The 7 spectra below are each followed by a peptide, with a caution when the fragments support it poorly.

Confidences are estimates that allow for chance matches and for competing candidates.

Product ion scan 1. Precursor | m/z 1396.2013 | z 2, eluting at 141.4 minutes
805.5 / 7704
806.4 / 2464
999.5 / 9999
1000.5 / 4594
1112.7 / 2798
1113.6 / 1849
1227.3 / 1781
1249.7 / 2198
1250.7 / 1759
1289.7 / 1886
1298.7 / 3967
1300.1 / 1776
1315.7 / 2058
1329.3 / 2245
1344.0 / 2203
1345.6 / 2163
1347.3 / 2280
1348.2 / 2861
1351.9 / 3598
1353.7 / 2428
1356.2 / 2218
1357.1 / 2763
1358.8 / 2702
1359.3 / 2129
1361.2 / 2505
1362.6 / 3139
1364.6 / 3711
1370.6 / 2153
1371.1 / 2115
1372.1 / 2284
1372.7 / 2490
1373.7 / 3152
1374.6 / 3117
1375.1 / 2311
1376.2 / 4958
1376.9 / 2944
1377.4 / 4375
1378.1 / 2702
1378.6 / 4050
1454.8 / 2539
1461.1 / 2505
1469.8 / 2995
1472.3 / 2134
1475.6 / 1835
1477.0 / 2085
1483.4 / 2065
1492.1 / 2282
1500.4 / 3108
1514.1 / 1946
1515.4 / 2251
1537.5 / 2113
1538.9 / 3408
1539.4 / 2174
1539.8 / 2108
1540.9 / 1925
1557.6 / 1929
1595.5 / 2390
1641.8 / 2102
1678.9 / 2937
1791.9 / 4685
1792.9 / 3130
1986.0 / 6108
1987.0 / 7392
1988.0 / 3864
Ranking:
1) [iTRAQ8plex]-EQQN[Deamidated]AFYEILHLPNLNEEQR with an M+1 precursor, probability 55%
2) other, probability 45%
Identified fragments: b4 805.5, b4 13C 806.4, y8 999.5, y8 13C 1000.5, y9 1112.7, y9 13C 1113.6, y10 1249.7, y10 13C 1250.7, b8 1315.7, y11 1362.6, b11 1678.9, b12 1791.9, b12 13C 1792.9, y16 1986.0, y16 13C 1987.0

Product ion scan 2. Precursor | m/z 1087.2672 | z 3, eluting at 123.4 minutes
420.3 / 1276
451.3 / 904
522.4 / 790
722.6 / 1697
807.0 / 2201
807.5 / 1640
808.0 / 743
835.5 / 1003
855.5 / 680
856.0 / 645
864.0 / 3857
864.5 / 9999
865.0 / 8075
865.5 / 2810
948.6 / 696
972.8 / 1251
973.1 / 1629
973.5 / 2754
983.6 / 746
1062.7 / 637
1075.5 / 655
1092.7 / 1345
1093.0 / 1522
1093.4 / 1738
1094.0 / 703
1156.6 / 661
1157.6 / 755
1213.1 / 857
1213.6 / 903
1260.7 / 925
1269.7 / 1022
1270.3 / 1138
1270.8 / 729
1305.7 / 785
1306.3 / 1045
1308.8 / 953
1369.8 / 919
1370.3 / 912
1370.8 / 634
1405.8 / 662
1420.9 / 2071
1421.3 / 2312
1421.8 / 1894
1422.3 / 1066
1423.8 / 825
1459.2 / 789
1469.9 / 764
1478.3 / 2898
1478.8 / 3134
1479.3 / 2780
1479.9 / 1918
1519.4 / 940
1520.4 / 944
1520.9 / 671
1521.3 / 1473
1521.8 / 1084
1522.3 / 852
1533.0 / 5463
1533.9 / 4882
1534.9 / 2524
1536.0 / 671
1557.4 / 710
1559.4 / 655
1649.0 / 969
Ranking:
1) [iTRAQ8plex]-N[Deamidated]GFIQSLK[iTRAQ8plex]DDPSQSANLLAEAK[iTRAQ8plex], probability 80%
2) [iTRAQ8plex]-NGFIQ[Deamidated]SLK[iTRAQ8plex]DDPSQSANLLAEAK[iTRAQ8plex], probability 5%
3) other, probability 15%
Identified fragments, assuming the first: b1 420.3, y1 451.3, y2 522.4, y4 722.6, b9++ 807.0, y5 835.5, b10++ 864.5, y6 948.6, y7 1062.7, b16++ 1156.6, b17++ 1213.1, b18-H2O++ 1260.7, b18++ 1269.7, b20++ 1369.8, y21++ 1420.9, a8 1469.9, y12 1533.0, y12 13C 1533.9

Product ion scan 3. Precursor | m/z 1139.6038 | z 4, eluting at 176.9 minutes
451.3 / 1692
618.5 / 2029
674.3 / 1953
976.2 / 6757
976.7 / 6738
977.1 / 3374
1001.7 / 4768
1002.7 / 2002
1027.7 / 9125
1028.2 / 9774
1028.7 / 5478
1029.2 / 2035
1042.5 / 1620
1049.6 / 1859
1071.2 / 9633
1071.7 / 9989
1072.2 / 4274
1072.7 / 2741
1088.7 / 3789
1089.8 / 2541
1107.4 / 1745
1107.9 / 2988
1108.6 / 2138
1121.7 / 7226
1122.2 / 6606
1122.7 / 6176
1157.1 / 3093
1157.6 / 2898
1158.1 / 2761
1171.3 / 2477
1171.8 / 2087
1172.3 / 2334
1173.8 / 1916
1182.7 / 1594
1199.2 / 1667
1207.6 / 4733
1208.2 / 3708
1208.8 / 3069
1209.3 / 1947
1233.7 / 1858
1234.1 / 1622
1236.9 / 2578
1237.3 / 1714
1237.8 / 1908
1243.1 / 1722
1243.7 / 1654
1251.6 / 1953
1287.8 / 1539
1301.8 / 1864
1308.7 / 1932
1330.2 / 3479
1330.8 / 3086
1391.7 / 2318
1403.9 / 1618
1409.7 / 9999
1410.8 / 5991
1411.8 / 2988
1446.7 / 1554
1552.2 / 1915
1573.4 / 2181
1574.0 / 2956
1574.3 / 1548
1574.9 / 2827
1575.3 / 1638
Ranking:
1) [iTRAQ8plex]-SLLSTGDENSTPGDAFGEMVTSPLTQLTLQASPLQIVK[iTRAQ8plex] with an M+1 precursor, probability 40%
2) [iTRAQ8plex]-SLLSTGDEN[Deamidated]STPGDAFGEMVTSPLTQLTLQASPLQIVK[iTRAQ8plex], probability 20%
3) [iTRAQ8plex]-SLLSTGDENSTPGDAFGEMVTSPLTQ[Deamidated]LTLQASPLQIVK[iTRAQ8plex], probability 10%
4) other, probability 30%
Identified fragments, assuming the first: y1 451.3, b3 618.5, y6 1001.7, y6 13C 1002.7, y16++ 1027.7, y17++ 1071.2, y7 1088.7, y7 13C 1089.8, y18++ 1121.7, b20++ 1157.1, y19++ 1171.3, b21++ 1207.6, y20++ 1236.9, b22++ 1251.6, y9 1287.8, b10 1308.7, y22++ 1330.2, b11-H2O 1391.7, b11 1409.7, b11 13C 1410.8, y27++ 1573.4

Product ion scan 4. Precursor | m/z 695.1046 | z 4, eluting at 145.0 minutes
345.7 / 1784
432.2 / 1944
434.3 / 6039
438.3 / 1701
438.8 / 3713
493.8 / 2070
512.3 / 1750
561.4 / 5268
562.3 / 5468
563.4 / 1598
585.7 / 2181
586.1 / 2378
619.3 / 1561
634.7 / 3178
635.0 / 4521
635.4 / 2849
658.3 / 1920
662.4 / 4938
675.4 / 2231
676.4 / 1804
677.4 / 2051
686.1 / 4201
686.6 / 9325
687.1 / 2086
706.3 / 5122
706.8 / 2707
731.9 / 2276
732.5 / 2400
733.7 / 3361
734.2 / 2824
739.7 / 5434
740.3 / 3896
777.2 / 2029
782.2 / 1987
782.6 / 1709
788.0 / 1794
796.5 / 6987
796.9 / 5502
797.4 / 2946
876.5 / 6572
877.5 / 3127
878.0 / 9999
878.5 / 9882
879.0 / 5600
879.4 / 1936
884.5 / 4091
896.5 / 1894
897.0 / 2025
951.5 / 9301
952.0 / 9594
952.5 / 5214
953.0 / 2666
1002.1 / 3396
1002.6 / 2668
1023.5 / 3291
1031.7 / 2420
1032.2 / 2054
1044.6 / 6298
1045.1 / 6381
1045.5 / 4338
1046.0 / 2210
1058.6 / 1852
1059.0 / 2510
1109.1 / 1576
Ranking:
1) [iTRAQ8plex]-EQQN[Deamidated]AFYEILHLPNLTEEQR, probability 70%
2) [iTRAQ8plex]-EQQ[Deamidated]NAFYEILHLPNLTEEQR, probability 15%
3) [iTRAQ8plex]-EQ[Deamidated]QNAFYEILHLPNLTEEQR, probability 10%
Identified fragments, assuming the first: y3 432.2, b1 434.3, y8++ 493.8, y4 561.4, b2 562.3, b2 13C 563.4, y15+++ 635.0, b8++ or y16+++ 658.3, y5 662.4, y11++ 675.4, y12++ 731.9, y18+++ 739.7, y13++ 796.5, b5 876.5, b5 13C 877.5, y14++ 878.0, b12++ 896.5, y15++ 951.5, b14++ 1002.1, b6 1023.5, y17++ 1044.6, b15++ 1058.6

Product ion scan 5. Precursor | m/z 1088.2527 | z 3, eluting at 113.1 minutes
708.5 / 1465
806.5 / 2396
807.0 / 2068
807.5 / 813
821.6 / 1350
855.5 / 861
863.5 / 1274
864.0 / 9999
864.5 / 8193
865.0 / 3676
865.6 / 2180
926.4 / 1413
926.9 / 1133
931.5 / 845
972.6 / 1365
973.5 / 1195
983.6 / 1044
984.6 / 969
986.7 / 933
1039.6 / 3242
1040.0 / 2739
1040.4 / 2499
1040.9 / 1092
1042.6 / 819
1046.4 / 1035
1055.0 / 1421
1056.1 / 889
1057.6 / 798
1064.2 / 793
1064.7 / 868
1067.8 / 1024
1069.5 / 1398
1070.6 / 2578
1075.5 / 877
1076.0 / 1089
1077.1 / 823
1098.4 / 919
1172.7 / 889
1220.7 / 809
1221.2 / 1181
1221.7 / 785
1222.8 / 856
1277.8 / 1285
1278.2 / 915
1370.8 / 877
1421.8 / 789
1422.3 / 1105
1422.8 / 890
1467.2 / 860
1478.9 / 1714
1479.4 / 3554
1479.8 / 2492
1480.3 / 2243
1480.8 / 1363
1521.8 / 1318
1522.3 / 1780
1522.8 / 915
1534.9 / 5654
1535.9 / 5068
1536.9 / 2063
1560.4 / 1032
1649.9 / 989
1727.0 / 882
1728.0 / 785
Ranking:
1) [iTRAQ8plex]-NGFIQSLK[iTRAQ8plex]DDPSQ[Deamidated]STNVLGEAK[iTRAQ8plex] with an M+1 precursor, probability 55%
2) [iTRAQ8plex]-NGFIQ[Deamidated]SLK[iTRAQ8plex]DDPSQSTNVLGEAK[iTRAQ8plex] with an M+1 precursor, probability 25%
3) other, probability 20%
Identified fragments, assuming the first: y4 708.5, b9++ 806.5, y5 821.6, b10++ 864.0, b5 864.5, b14++ 1064.2, b7 1064.7, b17++ 1221.2, y9 1222.8, b18++ 1277.8, b20++ 1370.8, y11-NH3 1421.8, y21++ 1422.3, b10 1727.0, b10 13C 1728.0

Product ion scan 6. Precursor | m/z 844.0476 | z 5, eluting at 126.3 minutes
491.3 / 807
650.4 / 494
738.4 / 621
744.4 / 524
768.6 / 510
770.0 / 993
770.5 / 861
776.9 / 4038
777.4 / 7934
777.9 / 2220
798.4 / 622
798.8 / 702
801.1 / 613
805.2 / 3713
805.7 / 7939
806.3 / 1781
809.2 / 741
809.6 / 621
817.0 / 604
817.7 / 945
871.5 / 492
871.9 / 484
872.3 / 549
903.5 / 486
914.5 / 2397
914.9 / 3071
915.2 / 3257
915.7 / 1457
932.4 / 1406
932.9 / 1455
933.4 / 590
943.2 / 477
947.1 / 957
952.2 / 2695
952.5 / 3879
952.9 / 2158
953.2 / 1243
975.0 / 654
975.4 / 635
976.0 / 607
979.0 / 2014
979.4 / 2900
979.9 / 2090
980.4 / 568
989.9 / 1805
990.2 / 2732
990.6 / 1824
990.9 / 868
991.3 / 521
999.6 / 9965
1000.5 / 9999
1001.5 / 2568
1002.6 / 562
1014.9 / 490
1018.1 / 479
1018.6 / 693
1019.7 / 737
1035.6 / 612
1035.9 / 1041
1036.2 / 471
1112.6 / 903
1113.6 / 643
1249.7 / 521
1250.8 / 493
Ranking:
1) [iTRAQ8plex]-ADNK[iTRAQ8plex]FN[Deamidated]K[iTRAQ8plex]EQQNAFYEILHLPNLNEEQR, probability 10%
2) [iTRAQ8plex]-ADNK[iTRAQ8plex]FNK[iTRAQ8plex]EQQNAFYEILHLPNLNEEQR with an M+1 precursor, probability 10%
3) [iTRAQ8plex]-ADN[Deamidated]K[iTRAQ8plex]FNK[iTRAQ8plex]EQQNAFYEILHLPNLNEEQR, probability 5%
4) other, probability 75%
Identified fragments, assuming the first: b2 491.3, b6++ 650.4, y12++ 738.4, b15+++ 914.9, b16+++ 952.5, b17+++ 990.2, y8 999.6, b4-H2O 1019.7, b18+++ 1035.9, y9 1112.6, y9 13C 1113.6, y10 1249.7, y10 13C 1250.8

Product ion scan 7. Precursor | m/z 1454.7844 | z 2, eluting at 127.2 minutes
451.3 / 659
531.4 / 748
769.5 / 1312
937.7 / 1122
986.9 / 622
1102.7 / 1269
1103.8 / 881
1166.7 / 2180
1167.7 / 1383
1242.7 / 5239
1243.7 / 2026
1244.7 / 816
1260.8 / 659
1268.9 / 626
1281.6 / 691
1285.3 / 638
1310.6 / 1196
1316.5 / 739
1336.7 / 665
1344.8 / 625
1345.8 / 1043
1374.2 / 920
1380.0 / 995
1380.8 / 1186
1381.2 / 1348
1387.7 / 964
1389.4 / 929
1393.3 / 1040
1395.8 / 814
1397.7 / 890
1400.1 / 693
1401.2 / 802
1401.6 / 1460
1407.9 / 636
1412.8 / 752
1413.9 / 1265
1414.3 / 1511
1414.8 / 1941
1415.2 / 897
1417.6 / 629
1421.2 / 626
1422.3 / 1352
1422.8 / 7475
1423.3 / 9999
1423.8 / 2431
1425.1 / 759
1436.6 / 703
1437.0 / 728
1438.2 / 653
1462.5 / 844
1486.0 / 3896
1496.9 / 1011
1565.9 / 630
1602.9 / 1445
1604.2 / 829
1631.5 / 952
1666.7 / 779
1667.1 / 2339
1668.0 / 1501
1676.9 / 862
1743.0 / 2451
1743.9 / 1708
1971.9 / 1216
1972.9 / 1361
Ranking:
1) [iTRAQ8plex]-IITHPNFN[Deamidated]GNTLDNDIM[Oxidation]LIK[iTRAQ8plex], probability 75%
2) other, probability 25%
Identified fragments: y1 451.3, b2 531.4, b4 769.5, y5 937.7, y7 1166.7, y7 13C 1167.7, b8 1242.7, b8 13C 1243.7, b10-H2O 1395.8, b10 1413.9, b11-H2O 1496.9, y12 1667.1, y12 13C 1668.0, b13 1743.0, b13 13C 1743.9, b15 1971.9, b15 13C 1972.9

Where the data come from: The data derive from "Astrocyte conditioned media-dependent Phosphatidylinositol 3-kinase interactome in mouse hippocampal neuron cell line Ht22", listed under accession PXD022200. Sample: Mus musculus. Sample details: strain: Ht22; material: cells; extract: PI3K p85 immunoprecipitate; mixed channels: astrocyte conditioned media x3, cell-free media x3, blocking-peptide negative control. Digestion of the proteins employed trypsin. Which instrument and fragmentation? Orbitrap Fusion and CID. Low-resolution MS/MS; allow 0.5 m/z on fragment masses.